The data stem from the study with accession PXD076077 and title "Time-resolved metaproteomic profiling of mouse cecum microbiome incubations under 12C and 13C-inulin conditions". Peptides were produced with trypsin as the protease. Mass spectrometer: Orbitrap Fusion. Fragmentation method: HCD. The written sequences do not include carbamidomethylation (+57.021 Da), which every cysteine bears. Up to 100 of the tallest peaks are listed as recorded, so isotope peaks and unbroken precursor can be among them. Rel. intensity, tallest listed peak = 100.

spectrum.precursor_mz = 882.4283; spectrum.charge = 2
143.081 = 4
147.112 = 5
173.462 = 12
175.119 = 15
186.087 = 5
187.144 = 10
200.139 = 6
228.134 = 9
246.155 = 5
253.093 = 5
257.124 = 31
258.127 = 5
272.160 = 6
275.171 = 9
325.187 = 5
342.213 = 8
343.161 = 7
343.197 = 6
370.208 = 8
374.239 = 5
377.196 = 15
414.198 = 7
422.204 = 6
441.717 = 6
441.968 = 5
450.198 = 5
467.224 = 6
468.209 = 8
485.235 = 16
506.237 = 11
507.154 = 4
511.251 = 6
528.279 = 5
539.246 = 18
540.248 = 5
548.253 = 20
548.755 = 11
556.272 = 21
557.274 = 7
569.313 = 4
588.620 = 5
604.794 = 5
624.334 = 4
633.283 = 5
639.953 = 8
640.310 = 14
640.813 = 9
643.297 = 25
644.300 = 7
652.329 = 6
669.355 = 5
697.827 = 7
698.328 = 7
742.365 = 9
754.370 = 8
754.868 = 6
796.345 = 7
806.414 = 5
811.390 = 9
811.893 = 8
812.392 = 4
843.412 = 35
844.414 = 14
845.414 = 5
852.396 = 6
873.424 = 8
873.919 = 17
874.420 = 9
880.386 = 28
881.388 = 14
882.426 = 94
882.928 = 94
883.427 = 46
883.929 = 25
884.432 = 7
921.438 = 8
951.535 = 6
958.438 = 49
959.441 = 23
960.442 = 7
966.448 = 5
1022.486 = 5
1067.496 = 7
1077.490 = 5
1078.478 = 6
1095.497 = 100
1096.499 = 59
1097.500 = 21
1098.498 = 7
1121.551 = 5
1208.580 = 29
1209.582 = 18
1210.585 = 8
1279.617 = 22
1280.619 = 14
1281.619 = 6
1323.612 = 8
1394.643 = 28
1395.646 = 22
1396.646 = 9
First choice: AANLDAIHDTVHEMAR
Confidence in the match: 0.99
Observed mass: 1762.842 Da
Identified fragments: 143.08 is b2, 175.12 is y1, 186.09 is AN internal, 200.14 is NL-CO internal, 228.13 is NL internal, 246.16 is y2, 253.09 is HD internal, 257.12 is b3, 258.13 is b3 iso1, 342.21 is a4, 343.16 is NLD internal, 370.21 is b4, 377.20 is y3, 414.20 is ANLD internal, 467.22 is b5-H2O, 468.21 is b5-NH3, 485.24 is b5, 506.24 is y4, 528.28 is a6, 539.25 is b6-NH3, 540.25 is b6-NH3 iso1, 548.25 is y9++, 548.76 is y9++ iso1, 556.27 is b6, 557.27 is b6 iso1, 604.79 is y10++, 640.31 is y11++, 640.81 is y11++ iso1, 643.30 is y5, 644.30 is y5 iso1, 652.33 is b7-NH3, 669.36 is b7, 697.83 is y12++, 698.33 is y12++ iso1, 742.37 is y6, 754.37 is y13++, 754.87 is y13++ iso1, 806.41 is b8, 811.39 is y14++, 811.89 is y14++ iso1, 812.39 is y14++ iso2, 843.41 is y7, 844.41 is y7 iso1, 845.41 is y7 iso2, 873.42 is precursor-H2O++, 873.92 is precursor-NH3++, 874.42 is precursor-NH3++ iso1, 882.43 is precursor++, 882.93 is precursor++ iso1, 883.43 is precursor++ iso2, 883.93 is precursor++ iso3, 921.44 is b9, 958.44 is y8, 959.44 is y8 iso1, 960.44 is y8 iso2, 1022.49 is b10, 1077.49 is y9-H2O, 1078.48 is y9-NH3, 1095.50 is y9, 1096.50 is y9 iso1, 1097.50 is y9 iso2, 1098.50 is y9 iso3, 1121.55 is b11, 1208.58 is y10, 1209.58 is y10 iso1, 1210.59 is y10 iso2, 1279.62 is y11, 1280.62 is y11 iso1, 1281.62 is y11 iso2, 1394.64 is y12, 1395.65 is y12 iso1, 1396.65 is y12 iso2